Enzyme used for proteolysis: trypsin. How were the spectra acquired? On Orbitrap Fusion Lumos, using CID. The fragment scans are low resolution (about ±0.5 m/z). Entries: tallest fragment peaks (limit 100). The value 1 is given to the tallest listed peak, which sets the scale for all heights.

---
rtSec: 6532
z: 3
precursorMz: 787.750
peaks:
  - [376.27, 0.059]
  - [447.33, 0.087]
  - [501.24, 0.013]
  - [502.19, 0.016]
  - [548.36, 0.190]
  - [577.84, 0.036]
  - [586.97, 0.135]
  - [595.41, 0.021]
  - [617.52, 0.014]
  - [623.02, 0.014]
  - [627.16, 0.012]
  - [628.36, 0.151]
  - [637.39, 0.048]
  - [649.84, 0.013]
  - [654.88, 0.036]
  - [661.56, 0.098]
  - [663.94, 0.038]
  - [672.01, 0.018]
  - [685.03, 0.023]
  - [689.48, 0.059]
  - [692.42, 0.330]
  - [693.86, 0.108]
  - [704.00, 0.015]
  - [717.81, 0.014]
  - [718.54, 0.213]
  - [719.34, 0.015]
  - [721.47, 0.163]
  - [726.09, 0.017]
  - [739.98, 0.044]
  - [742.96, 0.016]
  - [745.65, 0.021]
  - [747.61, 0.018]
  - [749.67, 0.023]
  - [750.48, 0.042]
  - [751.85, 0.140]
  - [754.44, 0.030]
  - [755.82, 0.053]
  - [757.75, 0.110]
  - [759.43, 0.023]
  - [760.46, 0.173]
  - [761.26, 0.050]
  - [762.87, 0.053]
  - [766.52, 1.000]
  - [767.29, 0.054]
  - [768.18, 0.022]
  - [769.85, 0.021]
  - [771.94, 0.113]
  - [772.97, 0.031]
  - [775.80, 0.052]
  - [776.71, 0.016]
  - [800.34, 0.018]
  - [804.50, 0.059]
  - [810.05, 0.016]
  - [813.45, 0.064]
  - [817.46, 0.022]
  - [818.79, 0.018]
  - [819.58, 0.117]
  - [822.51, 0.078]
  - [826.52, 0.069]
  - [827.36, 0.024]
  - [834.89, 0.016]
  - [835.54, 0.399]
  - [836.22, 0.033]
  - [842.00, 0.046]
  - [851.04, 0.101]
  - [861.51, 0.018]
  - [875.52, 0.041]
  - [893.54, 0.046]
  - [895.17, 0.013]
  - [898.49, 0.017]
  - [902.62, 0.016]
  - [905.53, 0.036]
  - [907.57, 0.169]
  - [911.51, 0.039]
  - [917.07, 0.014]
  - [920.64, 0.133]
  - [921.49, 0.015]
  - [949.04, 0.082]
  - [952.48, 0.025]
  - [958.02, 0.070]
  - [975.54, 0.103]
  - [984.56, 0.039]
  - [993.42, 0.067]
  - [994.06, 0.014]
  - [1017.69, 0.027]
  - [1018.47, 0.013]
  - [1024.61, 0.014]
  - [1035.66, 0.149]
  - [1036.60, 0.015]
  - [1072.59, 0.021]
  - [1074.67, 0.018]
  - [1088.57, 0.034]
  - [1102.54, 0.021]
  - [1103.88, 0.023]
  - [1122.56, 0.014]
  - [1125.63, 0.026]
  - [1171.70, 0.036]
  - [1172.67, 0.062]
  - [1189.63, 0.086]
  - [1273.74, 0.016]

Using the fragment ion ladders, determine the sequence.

The precursor has m/z 787.750 and charge 3+, which gives a neutral mass of 2360.228 Da.

y ladder (C-terminus first), start = water + proton (19.018):
y1 376.27: +357.25 = K(+229.16)
y2 447.33: +71.06 = A
y3 548.36: +101.03 = T
y4 661.56: +113.20 = L/I
y5 718.54: +56.98 = G
y6 819.58: +101.04 = T
y7 920.64: +101.06 = T
y8 1035.66: +115.02 = D
y9 1172.67: +137.01 = H
y10 1273.74: +101.07 = T
Gap between the last y ion and the whole peptide (MH+): 1087.50 = a gap, not read here

The b series goes from the N-terminus, and its starting value is a proton (1.007):
b? 692.42: +691.41 = a gap, not read here
b? 975.54: +283.12 = tentatively P + W, order unknown
b? 1088.57: +113.03 = L/I
b? 1189.63: +101.06 = T

What the steps support is [691.41][283.12]LTHDTTGLTAK(tmt); they leave the rest open. Any L could be I.

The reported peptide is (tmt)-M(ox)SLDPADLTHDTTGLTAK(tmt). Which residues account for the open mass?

The gap of 691.41 is (tmt)-M(ox)SLD, calculated 691.341.
The gap of 283.12 is PAD, calculated 283.117.
Peptide mass: 2360.230 Da (calculated).

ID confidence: 0.99
Peak assignments: 376.27 y1 +K(tmt), 447.33 y2 +A, 548.36 y3 +T, 661.56 y4 +L, 718.54 y5 +G, 819.58 y6 +T, 920.64 y7 +T, 1035.66 y8 +D, 1172.67 y9 +H, 586.97 y9++, 1273.74 y10 +T, 637.39 y10++, 693.86 y11++ +L, 751.85 y12++ +D, 835.54 y14++ +PA, 692.42 b4, 975.54 b7 +PAD, 1088.57 b8 +L, 1189.63 b9 +T, 595.41 b9++, 663.94 b10++ +H, 721.47 b11++ +D, 771.94 b12++ +T, 822.51 b13++ +T, 851.04 b14++ +G, 907.57 b15++ +L, 958.02 b16++ +T, 1017.69 y8-H2O, 628.36 y10-H2O++, 949.04 b16-H2O++, 719.34 y5 13C, 921.49 y7 13C, 1036.60 y8 13C